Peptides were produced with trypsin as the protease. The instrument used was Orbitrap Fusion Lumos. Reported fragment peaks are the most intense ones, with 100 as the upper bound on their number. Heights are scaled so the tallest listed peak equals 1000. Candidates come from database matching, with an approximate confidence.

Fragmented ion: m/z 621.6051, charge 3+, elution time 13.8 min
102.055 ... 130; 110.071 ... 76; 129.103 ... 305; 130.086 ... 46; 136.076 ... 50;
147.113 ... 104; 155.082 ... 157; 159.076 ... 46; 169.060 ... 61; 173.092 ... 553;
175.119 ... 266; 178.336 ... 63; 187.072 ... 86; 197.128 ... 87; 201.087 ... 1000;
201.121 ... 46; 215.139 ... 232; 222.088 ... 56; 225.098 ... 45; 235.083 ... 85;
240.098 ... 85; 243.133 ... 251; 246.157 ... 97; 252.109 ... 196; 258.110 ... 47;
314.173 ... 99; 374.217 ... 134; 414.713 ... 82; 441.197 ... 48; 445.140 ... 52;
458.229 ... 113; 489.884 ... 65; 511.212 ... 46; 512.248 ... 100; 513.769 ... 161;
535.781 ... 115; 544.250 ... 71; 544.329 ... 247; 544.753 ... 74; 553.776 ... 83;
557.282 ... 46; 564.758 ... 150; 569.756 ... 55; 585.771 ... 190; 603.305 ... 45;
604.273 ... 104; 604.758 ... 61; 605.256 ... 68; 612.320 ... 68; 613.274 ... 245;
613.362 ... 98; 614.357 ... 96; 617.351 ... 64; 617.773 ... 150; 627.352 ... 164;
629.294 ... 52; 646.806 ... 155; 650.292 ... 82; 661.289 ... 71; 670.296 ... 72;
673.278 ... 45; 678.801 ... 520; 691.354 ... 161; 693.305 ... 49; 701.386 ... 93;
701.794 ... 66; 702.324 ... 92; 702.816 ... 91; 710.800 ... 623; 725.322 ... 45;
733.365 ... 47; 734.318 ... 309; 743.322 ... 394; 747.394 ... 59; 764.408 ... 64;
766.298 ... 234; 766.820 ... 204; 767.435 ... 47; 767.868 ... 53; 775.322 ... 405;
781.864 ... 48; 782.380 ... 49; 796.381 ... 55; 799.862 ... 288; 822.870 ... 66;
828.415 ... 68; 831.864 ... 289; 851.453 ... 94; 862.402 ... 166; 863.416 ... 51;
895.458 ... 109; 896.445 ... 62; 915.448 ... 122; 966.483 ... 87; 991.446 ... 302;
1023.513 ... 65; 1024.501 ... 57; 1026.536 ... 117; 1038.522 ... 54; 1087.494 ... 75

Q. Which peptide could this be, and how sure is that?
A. {"AEIEGEM(+15.99)GDSHM(+15.99)GLQAR": 0.99}

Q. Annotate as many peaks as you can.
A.
102.055 → imm. E
110.071 → imm. H
173.092 → a2
175.119 → y1
201.087 → b2
246.157 → y2
314.173 → b3
374.217 → y3
414.713 → y7 2+
458.229 → y8 2+
512.248 → y10-CH4SO 2+
544.250 → y10 2+
544.753 → y10 2+ iso1
585.771 → y11-CH4SO 2+
617.773 → y11 2+
673.278 → y12-H2O 2+
678.801 → y13-CH4SO 2+
691.354 → y6
701.794 → y13-H2O 2+
710.800 → y13 2+
743.322 → y14-CH4SO 2+
775.322 → y14 2+
799.862 → y15-CH4SO 2+
828.415 → y7
831.864 → y15 2+
851.453 → y8-CH4SO
915.448 → y8
1087.494 → y10

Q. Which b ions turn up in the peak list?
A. b2 and b3.

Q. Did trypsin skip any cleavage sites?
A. It has none.